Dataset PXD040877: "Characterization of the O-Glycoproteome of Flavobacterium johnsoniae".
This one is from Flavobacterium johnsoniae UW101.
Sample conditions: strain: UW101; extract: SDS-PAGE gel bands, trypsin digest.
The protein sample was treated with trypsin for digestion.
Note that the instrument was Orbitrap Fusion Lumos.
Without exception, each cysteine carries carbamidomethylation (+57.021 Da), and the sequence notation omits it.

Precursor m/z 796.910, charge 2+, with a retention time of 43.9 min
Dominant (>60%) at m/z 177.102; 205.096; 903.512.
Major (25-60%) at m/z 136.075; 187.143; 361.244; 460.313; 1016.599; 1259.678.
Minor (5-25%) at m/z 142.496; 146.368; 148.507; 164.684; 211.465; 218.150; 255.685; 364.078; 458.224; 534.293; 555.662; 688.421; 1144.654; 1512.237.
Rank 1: GFEDQLTNEVVTIK, 99%
Modified residues: none
Protein match: Uncharacterized protein (Fjoh_3605, A5FDV1)
Taxon: Flavobacterium johnsoniae
Peaks accounted for: y3 (361.244), y4 (460.313), y6 (688.421), y8 (903.512), y9 (1016.599), y10 (1144.654), y11 (1259.678), b2 (205.096), a2 (177.102), DQLT internal (458.224)